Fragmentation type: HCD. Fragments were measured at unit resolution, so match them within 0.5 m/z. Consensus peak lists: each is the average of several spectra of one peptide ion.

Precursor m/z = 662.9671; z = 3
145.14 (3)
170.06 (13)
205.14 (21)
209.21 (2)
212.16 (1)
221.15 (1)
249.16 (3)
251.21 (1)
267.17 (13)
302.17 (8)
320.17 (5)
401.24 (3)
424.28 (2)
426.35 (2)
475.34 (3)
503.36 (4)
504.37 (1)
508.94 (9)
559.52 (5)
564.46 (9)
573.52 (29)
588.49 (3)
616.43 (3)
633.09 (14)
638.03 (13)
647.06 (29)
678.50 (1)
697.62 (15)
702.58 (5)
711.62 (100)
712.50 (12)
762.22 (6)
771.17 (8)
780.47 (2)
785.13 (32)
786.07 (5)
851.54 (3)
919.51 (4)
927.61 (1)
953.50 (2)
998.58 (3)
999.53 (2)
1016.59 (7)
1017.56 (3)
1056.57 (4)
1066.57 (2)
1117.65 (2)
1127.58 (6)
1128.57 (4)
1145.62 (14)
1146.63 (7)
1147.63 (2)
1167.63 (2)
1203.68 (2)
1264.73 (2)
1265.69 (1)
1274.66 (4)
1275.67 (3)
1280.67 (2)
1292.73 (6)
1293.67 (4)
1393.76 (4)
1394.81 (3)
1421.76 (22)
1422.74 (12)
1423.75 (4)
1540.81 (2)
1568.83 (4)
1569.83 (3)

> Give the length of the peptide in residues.
Residue count: 16.

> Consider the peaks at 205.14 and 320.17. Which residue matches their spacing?
Gap: 115.03 | Match: aspartate (D) | Residue mass: 115.03

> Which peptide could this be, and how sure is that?
FFAHLREDEFEFVDGE (confidence 99%)

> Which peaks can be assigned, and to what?
205.14  y2
267.17  a2
302.17  y3-H2O
320.17  y3
401.24  y4-H2O
475.34  a4
503.36  b4
504.37  b4 iso1
508.94  b8 2+
564.46  b9-H2O 2+
573.52  b9 2+
588.49  a5
616.43  b5
638.03  b10-H2O 2+
647.06  b10 2+
702.58  b11-H2O 2+
711.62  b11 2+
785.13  b12 2+
953.50  y8-H2O
998.58  b8-H2O
1016.59  b8
1017.56  b8 iso1
1127.58  b9-H2O
1145.62  b9
1146.63  b9 iso1
1274.66  b10-H2O
1292.73  b10
1293.67  b10 iso1
1421.76  b11
1422.74  b11 iso1
1568.83  b12
1569.83  b12 iso1

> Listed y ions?
y2 and y3.

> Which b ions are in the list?
b4, b5, b8, b9, b10, b11 and b12.